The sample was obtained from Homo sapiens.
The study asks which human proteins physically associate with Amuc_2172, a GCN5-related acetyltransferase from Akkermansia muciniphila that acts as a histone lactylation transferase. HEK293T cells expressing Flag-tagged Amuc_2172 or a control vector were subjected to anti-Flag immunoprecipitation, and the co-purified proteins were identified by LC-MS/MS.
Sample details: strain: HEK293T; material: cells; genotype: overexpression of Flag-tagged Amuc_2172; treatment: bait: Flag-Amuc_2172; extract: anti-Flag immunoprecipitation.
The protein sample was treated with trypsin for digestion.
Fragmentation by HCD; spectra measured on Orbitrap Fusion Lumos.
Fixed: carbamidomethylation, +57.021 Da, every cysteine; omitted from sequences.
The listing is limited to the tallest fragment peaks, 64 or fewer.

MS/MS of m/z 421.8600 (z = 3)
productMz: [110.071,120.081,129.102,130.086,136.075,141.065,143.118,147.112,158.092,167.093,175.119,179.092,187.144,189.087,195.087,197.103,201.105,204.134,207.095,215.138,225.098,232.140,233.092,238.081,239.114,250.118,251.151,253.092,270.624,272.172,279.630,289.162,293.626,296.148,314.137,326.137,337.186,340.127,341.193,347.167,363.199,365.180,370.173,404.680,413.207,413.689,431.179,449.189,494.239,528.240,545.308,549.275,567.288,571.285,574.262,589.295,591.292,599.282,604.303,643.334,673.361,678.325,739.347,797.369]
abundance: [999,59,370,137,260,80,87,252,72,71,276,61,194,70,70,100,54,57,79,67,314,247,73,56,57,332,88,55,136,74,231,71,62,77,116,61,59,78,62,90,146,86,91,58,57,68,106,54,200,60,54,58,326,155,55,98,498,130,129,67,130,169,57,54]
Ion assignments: y1 = 175.119 | y3 = 363.199 | y4 = 494.239 | y5 = 591.292 | y5++ = 296.148 | y6 = 678.325 | b2 = 225.098 | b4 = 449.189 | b5++ = 293.626 | y1-NH3 = 158.092 | y5-NH3 = 574.262 | y7-H2O = 797.369 | b4-H2O = 431.179 | a2 = 197.103 | immonium H = 110.071
Potential peptides:
1. HSHSHSPMSTR (near certain)
PTMs: none
Elemental formula: C50H78N20O17S
Precursor error: +0.6 ppm
Bonds covered: 7 of 10
Organism: Homo sapiens
Observed mass: 1262.558 Da
Residues whose order the peaks leave open: H1-S2, H3-S4, S9-T10